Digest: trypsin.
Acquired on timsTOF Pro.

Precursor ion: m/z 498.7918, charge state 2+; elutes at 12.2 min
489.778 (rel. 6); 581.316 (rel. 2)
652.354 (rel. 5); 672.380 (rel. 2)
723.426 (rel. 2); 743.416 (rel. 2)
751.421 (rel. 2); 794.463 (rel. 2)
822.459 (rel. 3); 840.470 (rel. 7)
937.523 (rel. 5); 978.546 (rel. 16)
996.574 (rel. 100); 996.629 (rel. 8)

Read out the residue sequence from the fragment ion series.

Precursor record: m/z 498.7918 | charge 2+ | neutral mass 995.569 Da.

The y series is read from the C-terminus and starts from water plus a proton (19.018):
y ion 672.380: +653.362 = a gap, not read here
y ion 743.416: +71.036 = A
y ion 840.470: +97.054 = P
The last y ion falls 156.11 short of MH+, which corresponds to R

Start at 1.007 (a proton) and follow the b series from the N-terminus:
b ion 581.316: +580.309 = a gap, not read here
b ion 652.354: +71.038 = A
b ion 751.421: +99.067 = V
b ion 822.459: +71.038 = A
Step from the last b ion to MH+ less water: 156.11 = R

From b 581.316, y 672.380 and the neutral mass: 256.11 = a mass that would fit Q + Q

Combined: RPA<256.11>AVAR. These steps give only the mass of each gap.

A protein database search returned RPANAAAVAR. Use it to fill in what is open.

- NAA: calculated 256.117, observed 256.11
Total: 995.562 Da calculated, 995.569 Da from the precursor.

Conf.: 0.99
Peak annotations: y7 (672.380), y8 (743.416), y9 (840.470), b6 (581.316), b7 (652.354), b8 (751.421), b9 (822.459), a8 (723.426), a9 (794.463), prec (996.574)